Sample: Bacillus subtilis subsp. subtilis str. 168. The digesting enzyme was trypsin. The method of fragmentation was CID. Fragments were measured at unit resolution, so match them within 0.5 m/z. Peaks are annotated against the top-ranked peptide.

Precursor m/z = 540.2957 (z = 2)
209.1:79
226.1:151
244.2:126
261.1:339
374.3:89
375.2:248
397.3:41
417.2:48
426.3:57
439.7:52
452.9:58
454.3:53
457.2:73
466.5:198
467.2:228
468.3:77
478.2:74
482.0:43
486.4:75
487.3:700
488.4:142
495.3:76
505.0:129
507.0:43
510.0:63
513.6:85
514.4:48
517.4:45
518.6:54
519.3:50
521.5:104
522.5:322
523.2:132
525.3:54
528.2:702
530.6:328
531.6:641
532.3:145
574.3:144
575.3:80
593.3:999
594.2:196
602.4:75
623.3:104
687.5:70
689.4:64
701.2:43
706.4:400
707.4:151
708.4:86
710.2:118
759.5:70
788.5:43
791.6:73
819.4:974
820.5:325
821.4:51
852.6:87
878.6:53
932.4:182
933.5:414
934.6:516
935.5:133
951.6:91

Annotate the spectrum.
y(2) +NK (261.1), y(3) +L (374.3), y(4) +I (487.3), y(5) +D (602.4), y(7) +YS (852.6), y(8)^2+ +R (505.0), b(4) (478.2), b(5) +D (593.3), b(6) +I (706.4), b(7) +L (819.4), b(8) +N (933.5), b(8)^2+ (467.2), y(2)-17 or y(4)^2+ (244.2), p-18^2+ (531.6), p-17^2+ (532.3), y(4) isotope (488.4), b(5) isotope (594.2), b(6) isotope (707.4), b(7) isotope (820.5)

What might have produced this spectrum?
1) ARYSDILNK 99%

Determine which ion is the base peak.
Ion b(5) is the peak at m/z 593.3: the first 5 residues (ARYSD), charge 1+.